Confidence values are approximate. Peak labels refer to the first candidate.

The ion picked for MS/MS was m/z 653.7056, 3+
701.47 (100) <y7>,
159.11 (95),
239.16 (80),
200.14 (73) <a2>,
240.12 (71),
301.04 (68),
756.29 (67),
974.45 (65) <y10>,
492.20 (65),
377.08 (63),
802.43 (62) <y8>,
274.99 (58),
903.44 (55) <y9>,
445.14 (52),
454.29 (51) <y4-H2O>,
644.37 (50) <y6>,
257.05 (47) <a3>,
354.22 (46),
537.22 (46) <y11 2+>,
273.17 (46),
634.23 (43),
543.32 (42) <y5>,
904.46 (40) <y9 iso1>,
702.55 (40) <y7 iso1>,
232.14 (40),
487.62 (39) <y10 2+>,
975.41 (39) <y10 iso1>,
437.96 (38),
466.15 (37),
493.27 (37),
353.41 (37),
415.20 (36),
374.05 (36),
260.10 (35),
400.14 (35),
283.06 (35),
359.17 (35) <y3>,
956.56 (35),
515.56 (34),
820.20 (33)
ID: NLGNLGFGLVATTGTALALR - 90%
Error: +0.0 ppm
Explained intensity: 39%
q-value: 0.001
Protein: Carbamoyl phosphate synthase arginine-specific large chain, chloroplastic (CHLRE_08g358580v5, A0A2K3DGA4)
Location: 1055-1074
Organism: Chlamydomonas reinhardtii
Measured neutral mass: 1958.095 Da

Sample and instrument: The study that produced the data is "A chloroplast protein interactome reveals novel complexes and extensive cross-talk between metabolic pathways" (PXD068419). Sample source (organism): Chlamydomonas reinhardtii. Sample conditions: material: cells; genotype: expressing Venus-3xFLAG-tagged chloroplast protein; treatment: anti-FLAG affinity purification; medium: TP medium, air bubbling, 150 umol photons m-2 s-1 light; extract: FLAG pull-down eluate, in-gel tryptic digest. The digest was prepared with trypsin. Tandem mass spectra were obtained on Orbitrap Fusion Lumos. Expect fragment mass errors of up to 0.5 m/z.